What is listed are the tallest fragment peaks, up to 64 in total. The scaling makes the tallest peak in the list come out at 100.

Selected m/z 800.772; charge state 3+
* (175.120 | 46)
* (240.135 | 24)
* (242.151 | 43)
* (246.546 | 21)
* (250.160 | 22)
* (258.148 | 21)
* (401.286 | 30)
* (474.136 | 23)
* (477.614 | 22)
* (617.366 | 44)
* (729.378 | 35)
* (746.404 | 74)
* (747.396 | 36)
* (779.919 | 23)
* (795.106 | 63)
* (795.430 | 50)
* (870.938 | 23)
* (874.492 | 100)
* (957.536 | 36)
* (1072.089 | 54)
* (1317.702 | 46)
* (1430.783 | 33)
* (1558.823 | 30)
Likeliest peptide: KETELQLQLTDNLKETDLLR (high)
Formula: C103H178N28O37; Calculated mass: 2399.2908 Da; Bonds covered: 10 of 19; Order not shown by the fragments: K1-E2, T3-Q6, T10-L13, T16-D17
Peak identities:
y1 +R: 175.120
y3 +LL: 401.286
y5 +TD: 617.366
y6 +E: 746.404
y7 +K: 874.492
y11: 1317.702
y12 +L: 1430.783
y13 +Q: 1558.823
y13++: 779.919
y18++: 1072.089
b2 +KE: 258.148
b6: 729.378
b2-H2O: 240.135
parent-NH3+++: 795.106
int. LQ: 242.151

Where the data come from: The origin of the sample is Mus musculus. Enzyme: trypsin. Setup: Orbitrap Exploris 480, HCD.